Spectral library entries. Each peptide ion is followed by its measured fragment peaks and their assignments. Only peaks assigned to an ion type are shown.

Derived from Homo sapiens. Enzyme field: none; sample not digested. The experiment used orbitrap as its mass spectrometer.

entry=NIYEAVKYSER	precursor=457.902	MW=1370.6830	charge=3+
(102.055 : 32) "imm E"
(112.087 : 14) "imm R-NH3"
(136.076 : 402) "imm Y"
(143.118 : 79) "internal AV-CO"
(171.114 : 37) "internal AV"
(173.093 : 28) "internal EA-CO"
(175.119 : 188) "y1"
(200.140 : 733) "a2"
(201.088 : 68) "internal EA"
(211.109 : 42) "b2-NH3"
(228.135 : 72) "b2"
(228.171 : 34) "internal VK"
(249.160 : 24) "internal IY-CO"
(265.119 : 225) "internal YE-CO"
(277.157 : 15) "internal IY"
(277.634 : 17) "y4 2+"
(287.140 : 207) "y2-NH3"
(293.114 : 279) "internal YE"
(304.163 : 31) "y2"
(333.168 : 43) "y5-NH3 2+"
(364.151 : 247) "internal YEA"
(382.190 : 14) "y9 3+"
(391.193 : 273) "b3"
(463.219 : 11) "internal YEAV"
(536.248 : 14) "y4-H2O"
(554.258 : 838) "y4"
(629.326 : 16) "y10 2+"
(665.325 : 11) "y5-NH3"
(682.352 : 856) "y5"
(781.421 : 273) "y6"
(835.420 : 14) "y7-NH3"
(852.458 : 918) "y7"
(963.496 : 486) "b8-H2O"
(981.501 : 687) "b8"
(1144.561 : 999) "y9"
Chance of being right: 99%

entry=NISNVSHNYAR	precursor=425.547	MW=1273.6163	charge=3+
(60.045 : 56) "imm S"
(86.097 : 230) "imm L/I"
(87.056 : 42) "a1"
(110.072 : 999) "imm H"
(112.088 : 36) "imm R-NH3"
(136.076 : 71) "imm Y"
(175.120 : 267) "y1"
(200.140 : 186) "a2"
(330.665 : 53) "y5 2+"
(365.174 : 16) "y6-H2O 2+"
(374.181 : 43) "y6 2+"
(409.216 : 13) "y3"
(419.541 : 31) "parent-H2O 3+"
(523.265 : 46) "y4"
(660.330 : 27) "y5"
(747.354 : 74) "y6"
(846.427 : 13) "y7"
(1030.472 : 28) "y9-NH3"
(1047.515 : 143) "y9"
Chance of being right: 99%

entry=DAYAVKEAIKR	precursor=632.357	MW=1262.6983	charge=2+
(102.056 : 11) "imm E"
(136.076 : 162) "imm Y"
(159.077 : 26) "a2"
(175.119 : 76) "y1"
(187.072 : 25) "b2"
(207.113 : 11) "internal AY-CO"
(235.107 : 20) "internal AY"
(303.214 : 12) "y2"
(350.136 : 136) "b3"
(421.173 : 129) "b4"
(487.337 : 41) "y4"
(616.379 : 124) "y5"
(623.358 : 18) "parent-H2O 2+"
(623.849 : 22) "parent-NH3 2+"
(744.473 : 248) "y6"
(777.381 : 14) "b7"
(843.544 : 195) "y7"
(914.577 : 243) "y8"
(1077.650 : 175) "y9"
(1148.682 : 84) "y10"
(1263.718 : 999) "parent"
Chance of being right: 99%